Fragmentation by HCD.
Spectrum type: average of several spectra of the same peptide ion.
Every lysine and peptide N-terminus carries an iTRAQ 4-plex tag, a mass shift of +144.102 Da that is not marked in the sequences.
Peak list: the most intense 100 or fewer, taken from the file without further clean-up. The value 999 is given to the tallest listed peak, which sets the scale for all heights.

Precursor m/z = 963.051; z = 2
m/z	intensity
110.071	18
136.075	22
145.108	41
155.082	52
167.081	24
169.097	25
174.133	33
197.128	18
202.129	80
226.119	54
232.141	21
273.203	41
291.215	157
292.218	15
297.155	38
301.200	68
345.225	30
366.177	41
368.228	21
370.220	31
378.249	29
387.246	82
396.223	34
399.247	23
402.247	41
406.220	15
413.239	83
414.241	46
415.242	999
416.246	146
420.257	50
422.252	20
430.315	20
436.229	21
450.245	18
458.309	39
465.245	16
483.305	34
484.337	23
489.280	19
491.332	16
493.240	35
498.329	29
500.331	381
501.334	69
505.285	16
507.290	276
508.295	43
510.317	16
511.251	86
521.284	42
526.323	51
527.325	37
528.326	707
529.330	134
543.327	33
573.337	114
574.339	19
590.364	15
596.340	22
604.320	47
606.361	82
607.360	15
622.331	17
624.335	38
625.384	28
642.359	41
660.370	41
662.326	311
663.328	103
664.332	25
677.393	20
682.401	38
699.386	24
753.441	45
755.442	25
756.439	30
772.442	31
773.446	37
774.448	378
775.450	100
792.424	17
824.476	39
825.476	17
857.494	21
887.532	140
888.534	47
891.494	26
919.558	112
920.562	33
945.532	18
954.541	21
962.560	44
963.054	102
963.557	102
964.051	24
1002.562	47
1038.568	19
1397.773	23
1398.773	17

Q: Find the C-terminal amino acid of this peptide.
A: It is lysine (K).

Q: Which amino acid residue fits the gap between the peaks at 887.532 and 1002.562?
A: It works out to 115.030, which fits aspartate (D) (residue mass 115.027).

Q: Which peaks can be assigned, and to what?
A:
* 291.215 = y1 +K
* 420.257 = y2 +E
* 507.290 = y3 +S
* 606.361 = y4 +V
* 677.393 = y5 +A
* 774.448 = y6 +P
* 887.532 = y7 +L
* 1002.562 = y8 +D
* 1397.773 = y13
* 699.386 = y13++
* 202.129 = b1 +G
* 301.200 = b2 +V
* 415.242 = b3 +N
* 528.326 = b4 +L
* 625.384 = b5 +P
* 682.401 = b6 +G
* 753.441 = b7 +A
* 824.476 = b8 +A
* 1038.568 = b10 +VD
* 402.247 = y2-H2O
* 489.280 = y3-H2O
* 660.370 = y5-NH3
* 756.439 = y6-H2O
* 642.359 = y12-NH3++
* 510.317 = b4-H2O
* 174.133 = a1
* 273.203 = a2
* 387.246 = a3
* 500.331 = a4
* 954.541 = p-NH3++
* 963.054 = p++
* 155.082 = int(PG)
* 169.097 = int(PA)
* 226.119 = int(PGA)
* 297.155 = int(PGAA)
* 396.223 = int(PGAAV)
* 511.251 = int(PGAAVD)
* 145.108 = tag ion
* 292.218 = y1 isotope
* 416.246 = b3 isotope
* 501.334 = a4 isotope
* 508.295 = y3 isotope
* 529.330 = b4 isotope
* 607.360 = y4 isotope
* 775.450 = y6 isotope
* 825.476 = b8 isotope
* 888.534 = y7 isotope
* 963.557 = p++ isotope
* 964.051 = p++ 2nd isotope
* 1398.773 = y13 isotope

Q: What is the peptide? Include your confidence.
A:
- GVNLPGAAVDLPAVSEK (high)

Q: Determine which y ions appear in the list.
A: y1, y2, y3, y4, y5, y6, y7, y8 and y13.

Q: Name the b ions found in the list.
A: b1, b2, b3, b4, b5, b6, b7, b8 and b10.

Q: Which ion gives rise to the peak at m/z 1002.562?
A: The ion at m/z 1002.562 is y8, corresponding to the last 8 residues (DLPAVSEK), charge 1+.